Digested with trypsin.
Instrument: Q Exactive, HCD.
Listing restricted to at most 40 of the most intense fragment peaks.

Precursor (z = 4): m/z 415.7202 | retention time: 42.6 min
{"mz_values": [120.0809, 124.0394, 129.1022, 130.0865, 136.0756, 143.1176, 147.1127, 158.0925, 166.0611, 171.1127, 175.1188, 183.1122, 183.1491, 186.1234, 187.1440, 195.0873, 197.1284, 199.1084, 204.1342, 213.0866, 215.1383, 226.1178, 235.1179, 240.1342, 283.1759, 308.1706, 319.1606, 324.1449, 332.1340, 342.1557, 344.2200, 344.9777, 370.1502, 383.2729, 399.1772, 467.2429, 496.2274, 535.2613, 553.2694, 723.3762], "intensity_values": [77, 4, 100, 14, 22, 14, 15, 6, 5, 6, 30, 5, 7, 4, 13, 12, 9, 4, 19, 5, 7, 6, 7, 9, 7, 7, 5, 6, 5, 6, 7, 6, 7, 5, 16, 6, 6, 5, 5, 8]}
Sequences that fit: {"GHFGPINTIAVHPDGK": "firm"}
Modified residues: none
Elemental formula: C75H114N22O21
Theoretical neutral mass: 1658.8529 Da
Error: -0.7 ppm
Matched intensity: 60%
Bonds covered: 9 of 15
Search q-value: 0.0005
Observed mass: 1658.852 Da
Fragment matches: 120.08 is imm. F | 129.10 is y1-H2O | 130.09 is y1-NH3 | 147.11 is y1 | 186.12 is y2-H2O | 195.09 is b2 | 204.13 is y2 | 308.17 is internal AVH | 319.16 is y3 | 324.14 is b3-H2O | 342.16 is b3 | 399.18 is b4 | 496.23 is b5 | 535.26 is y5-H2O | 553.27 is y5 | 723.38 is y7